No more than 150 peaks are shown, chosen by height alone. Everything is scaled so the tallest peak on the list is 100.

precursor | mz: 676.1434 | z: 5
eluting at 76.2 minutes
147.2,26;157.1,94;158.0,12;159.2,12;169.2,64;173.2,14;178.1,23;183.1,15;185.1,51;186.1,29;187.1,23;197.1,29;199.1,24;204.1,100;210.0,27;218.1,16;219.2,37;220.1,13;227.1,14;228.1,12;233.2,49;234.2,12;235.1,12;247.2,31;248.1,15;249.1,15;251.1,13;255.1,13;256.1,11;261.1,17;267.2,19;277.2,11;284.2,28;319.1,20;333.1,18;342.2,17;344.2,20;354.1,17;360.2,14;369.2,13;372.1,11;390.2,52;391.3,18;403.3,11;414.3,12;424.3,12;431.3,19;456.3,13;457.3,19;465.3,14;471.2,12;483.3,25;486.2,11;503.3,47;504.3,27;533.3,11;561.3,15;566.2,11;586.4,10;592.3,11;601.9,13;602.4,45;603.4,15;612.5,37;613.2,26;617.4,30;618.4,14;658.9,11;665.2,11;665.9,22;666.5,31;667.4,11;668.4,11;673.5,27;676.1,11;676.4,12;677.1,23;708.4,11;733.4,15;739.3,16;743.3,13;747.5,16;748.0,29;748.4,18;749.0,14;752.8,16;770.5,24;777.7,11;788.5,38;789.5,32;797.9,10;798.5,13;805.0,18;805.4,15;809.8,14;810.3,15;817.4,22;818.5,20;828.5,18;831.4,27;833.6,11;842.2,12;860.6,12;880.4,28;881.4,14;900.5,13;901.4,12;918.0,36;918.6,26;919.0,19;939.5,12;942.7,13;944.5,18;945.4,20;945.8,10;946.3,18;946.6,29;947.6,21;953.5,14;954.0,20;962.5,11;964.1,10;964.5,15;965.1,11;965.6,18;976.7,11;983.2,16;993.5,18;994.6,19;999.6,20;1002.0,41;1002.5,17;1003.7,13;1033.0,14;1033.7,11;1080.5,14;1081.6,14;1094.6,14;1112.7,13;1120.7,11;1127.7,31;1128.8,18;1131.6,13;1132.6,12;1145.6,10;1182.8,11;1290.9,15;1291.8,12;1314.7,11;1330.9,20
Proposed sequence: SPVFLYEDHTGKPAPEDYPLFRTVNIADGK, secure, 99%
Elemental formula: C155H230N38O47
Theoretical neutral mass: 3375.6776 Da
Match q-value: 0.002
Precursor neutral mass: 3375.681 Da
Stretches of unproven order: S1-P2, L5-T10, G11-K12, P15-L20, F21-R22, T23-V24
Assigned peaks: 147.2 [y1], 157.1 [a2], 185.1 [b2], 204.1 [y2], 284.2 [b3], 319.1 [y3], 390.2 [y4], 391.3 [y4 M+1], 431.3 [b4], 503.3 [y5], 612.5 [y16+++], 617.4 [y6], 618.4 [y6 M+1], 817.4 [y8], 918.0 [y16++], 953.5 [y17++], 1002.0 [y18++], 1094.6 [y20++], 1120.7 [y10]

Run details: The proteins had been digested by trypsin. Peptide fragmentation: HCD. Fragment m/z values are accurate only to about 0.5.